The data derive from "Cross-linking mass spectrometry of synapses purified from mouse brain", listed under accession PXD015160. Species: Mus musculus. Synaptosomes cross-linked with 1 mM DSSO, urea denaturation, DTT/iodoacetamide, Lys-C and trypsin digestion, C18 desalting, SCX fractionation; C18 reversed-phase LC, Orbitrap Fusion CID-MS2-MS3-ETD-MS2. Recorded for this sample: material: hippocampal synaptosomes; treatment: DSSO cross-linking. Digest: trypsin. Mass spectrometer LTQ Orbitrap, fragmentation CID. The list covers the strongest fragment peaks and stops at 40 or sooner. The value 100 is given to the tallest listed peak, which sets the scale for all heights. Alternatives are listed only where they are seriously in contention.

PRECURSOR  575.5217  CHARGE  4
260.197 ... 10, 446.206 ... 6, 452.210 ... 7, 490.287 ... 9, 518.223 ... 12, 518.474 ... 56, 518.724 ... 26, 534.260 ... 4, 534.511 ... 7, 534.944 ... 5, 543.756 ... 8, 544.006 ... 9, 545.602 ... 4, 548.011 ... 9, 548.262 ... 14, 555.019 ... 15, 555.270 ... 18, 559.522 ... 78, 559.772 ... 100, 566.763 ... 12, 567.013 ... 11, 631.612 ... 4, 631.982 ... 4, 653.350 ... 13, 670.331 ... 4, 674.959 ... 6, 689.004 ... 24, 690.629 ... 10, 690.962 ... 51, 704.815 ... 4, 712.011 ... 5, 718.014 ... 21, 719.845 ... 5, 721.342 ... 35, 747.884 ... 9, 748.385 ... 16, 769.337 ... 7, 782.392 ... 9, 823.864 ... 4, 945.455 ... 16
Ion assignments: 260.197 [y2], 452.210 [b13³⁺], 490.287 [y4], 559.522 [parent-CH4SO⁴⁺], 559.772 [parent-CH4SO⁴⁺ iso1], 631.982 [y16³⁺], 653.350 [y5], 689.004 [y18³⁺], 718.014 [y19³⁺], 719.845 [y12²⁺], 782.392 [y6], 823.864 [b15²⁺], 945.455 [y7]
Best match: M(ox)SGNGRELGEHGLYEYTELK - 0.90
Elemental formula: C98H151N27O35S
Calculated mass: 2298.0587 Da
Intensity explained: 45%
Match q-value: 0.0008
Stretches of unproven order: G3-N4, G5-L8, G9-L13, T17-E18, L19-K20